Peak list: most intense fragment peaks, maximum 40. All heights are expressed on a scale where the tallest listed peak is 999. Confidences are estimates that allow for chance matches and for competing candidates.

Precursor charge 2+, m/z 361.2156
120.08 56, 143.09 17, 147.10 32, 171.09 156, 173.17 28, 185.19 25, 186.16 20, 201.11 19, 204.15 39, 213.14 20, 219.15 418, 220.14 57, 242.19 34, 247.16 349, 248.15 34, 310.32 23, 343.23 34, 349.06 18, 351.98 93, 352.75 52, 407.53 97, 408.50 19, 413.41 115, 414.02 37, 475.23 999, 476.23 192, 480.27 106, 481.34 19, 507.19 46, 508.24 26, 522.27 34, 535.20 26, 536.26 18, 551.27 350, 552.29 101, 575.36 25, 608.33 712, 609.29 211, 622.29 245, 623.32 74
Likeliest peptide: IGAGLYK, 98%
Formula: C34H56N8O9; Calculated mass: 720.4170 Da; Error: -0.5 ppm; Matched intensity: 38%; Backbone bonds with an ion: 5 of 6; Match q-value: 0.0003; Order not shown by the fragments: G4-L5
Peak annotations: y1 = 147.10, y2 = 310.32, y4 = 480.27, y5 = 551.27, y6 = 608.33, b2 = 171.09, b3 = 242.19, b6 = 575.36, a2 = 143.09, p-H2O(2+) = 351.98, y4 isotope = 481.34, y5 isotope = 552.29, y6 isotope = 609.29

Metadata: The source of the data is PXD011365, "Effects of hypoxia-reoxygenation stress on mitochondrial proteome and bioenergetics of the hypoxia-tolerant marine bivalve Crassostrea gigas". The biological source of the sample is Magallana gigas. Proteins were cut into peptides with trypsin. MS2 resolution: low (0.5 m/z tolerance).